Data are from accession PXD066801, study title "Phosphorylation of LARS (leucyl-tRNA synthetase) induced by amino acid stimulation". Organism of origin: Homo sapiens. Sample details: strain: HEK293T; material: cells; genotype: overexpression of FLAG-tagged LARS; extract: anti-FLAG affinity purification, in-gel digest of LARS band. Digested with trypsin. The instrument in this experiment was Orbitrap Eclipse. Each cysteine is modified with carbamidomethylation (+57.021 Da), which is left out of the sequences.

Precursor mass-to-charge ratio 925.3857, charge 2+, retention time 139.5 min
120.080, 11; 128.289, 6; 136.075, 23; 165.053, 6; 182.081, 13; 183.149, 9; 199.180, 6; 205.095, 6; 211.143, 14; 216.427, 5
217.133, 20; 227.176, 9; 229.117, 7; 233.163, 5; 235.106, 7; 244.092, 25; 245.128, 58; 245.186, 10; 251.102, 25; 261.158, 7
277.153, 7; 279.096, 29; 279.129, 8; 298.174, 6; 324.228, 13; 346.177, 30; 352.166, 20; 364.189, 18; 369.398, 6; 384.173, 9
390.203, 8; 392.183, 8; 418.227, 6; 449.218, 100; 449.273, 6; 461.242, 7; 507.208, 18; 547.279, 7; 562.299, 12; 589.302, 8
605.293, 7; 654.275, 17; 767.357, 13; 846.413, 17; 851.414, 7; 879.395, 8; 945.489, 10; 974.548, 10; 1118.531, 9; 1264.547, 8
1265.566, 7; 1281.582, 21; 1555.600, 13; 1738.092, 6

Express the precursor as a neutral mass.
1848.757 Da, from (m/z − 1.00728) × 2.

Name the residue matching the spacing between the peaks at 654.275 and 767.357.
The spacing of 113.082 matches leucine or isoleucine (L/I), whose residue mass is 113.084.

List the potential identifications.
DYLDFLDDEEDQGIY
Confidence in the match: very strong

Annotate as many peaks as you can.
182.08 = y1; 279.10 = b2; 392.18 = b3; 507.21 = b4; 654.28 = b5; 767.36 = b6; 1555.60 = b13; 277.15 = y2-H2O; 251.10 = a2; 364.19 = a3; 120.08 = immonium F; 136.08 = immonium Y

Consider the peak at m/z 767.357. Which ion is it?
Peak at m/z 767.357, assigned b6: the first 6 residues (DYLDFL), charge 1+.

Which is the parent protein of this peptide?
DNA replication licensing factor MCM3 (MCM3, P25205), residues 18 to 32.